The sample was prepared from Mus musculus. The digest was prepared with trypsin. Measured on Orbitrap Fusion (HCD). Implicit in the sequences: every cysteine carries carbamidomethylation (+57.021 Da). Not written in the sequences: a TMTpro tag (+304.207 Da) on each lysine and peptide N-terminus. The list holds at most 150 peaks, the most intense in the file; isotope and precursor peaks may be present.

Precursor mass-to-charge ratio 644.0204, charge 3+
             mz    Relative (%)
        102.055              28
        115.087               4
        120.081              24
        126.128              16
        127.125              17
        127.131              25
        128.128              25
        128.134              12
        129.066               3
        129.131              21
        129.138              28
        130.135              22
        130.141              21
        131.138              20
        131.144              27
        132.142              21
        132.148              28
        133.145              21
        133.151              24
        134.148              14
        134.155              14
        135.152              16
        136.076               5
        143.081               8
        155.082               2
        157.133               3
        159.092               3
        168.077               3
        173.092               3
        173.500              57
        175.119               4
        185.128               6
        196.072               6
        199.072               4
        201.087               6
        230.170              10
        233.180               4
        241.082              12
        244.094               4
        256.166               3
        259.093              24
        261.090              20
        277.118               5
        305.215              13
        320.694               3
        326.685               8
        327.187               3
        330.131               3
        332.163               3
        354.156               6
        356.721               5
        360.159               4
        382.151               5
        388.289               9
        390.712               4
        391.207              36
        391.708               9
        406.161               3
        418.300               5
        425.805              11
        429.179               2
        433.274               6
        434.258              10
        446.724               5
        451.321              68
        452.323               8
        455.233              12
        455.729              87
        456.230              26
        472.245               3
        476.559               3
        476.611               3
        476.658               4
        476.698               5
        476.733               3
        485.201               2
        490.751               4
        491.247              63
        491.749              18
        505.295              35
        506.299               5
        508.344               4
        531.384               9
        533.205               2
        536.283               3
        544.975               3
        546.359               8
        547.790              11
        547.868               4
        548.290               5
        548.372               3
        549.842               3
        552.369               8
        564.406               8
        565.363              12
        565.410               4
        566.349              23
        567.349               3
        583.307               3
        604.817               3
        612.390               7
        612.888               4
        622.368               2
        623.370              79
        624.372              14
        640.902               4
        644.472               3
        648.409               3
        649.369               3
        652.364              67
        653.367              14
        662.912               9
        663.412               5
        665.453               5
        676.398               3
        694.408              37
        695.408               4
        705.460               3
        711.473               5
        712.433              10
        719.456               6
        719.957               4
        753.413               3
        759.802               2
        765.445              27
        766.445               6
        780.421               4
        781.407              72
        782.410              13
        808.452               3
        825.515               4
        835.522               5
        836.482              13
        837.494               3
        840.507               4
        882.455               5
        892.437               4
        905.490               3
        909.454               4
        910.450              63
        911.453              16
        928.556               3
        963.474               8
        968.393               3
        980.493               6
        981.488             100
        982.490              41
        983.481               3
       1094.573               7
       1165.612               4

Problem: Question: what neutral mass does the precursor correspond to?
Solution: Take the m/z, subtract 1.00728, multiply what remains by 3, and you get 1929.039 Da.

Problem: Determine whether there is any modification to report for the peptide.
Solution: Yep: deamidation on Q4.

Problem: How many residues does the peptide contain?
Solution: 13 amino acid residues.

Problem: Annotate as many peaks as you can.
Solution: 102.055 E immonium, 115.087 int AA-CO, 120.081 F immonium, 126.128 reporter ion, 127.125 reporter ion, 127.131 reporter ion, 128.128 reporter ion, 128.134 reporter ion, 129.066 int AG, 129.131 reporter ion, 129.138 reporter ion, 130.135 reporter ion, 130.141 reporter ion, 131.138 reporter ion, 131.144 reporter ion, 132.142 reporter ion, 132.148 reporter ion, 133.145 reporter ion, 133.151 reporter ion, 134.148 reporter ion, 134.155 reporter ion, 135.152 reporter ion, 143.081 int AA, 157.133 int AL-CO, 173.092 int EA-CO, 185.128 int AL, 201.087 int EA, 241.082 int Q(deam)E-H2O, 244.094 int AGD, 256.166 int ALA, 259.093 int Q(deam)E, 277.118 int FQ(deam), 305.215 cleaved tag, 330.131 int Q(deam)EA, 406.161 int FQ(deam)E, 434.258 b1+, 451.321 y1+, 452.323 y1+ isotope, 505.295 b2+, 506.299 b2+ isotope, 566.349 y2+, 567.349 y2+ isotope, 623.370 y3+, 624.372 y3+ isotope, 652.364 b3+, 653.367 b3+ isotope, 676.398 y4-H2O+, 694.408 y4+, 695.408 y4+ isotope, 753.413 a4+, 765.445 y5+, 766.445 y5+ isotope, 781.407 b4+, 782.410 b4+ isotope, 836.482 y6+, 882.455 a5+, 892.437 b5-H2O+, 910.450 b5+, 911.453 b5+ isotope, 963.474 b6-H2O+, 981.488 b6+, 982.490 b6+ isotope, 1094.573 b7+, 1165.612 b8+

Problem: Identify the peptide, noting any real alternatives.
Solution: EAFQ(deam)EALAAAGDK
Est. probability: 99%
Lower-ranked matches: none found

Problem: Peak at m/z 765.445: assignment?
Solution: m/z 765.445: y5+, the last 5 residues (AAGDK), charge 1+.

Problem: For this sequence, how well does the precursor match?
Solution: Error in ppm: +2.8 (calculated m/z 644.0186).

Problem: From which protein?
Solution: Thioredoxin (Txn, P10639), residues 9 to 21.

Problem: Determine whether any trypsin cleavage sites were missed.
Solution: Count: 0.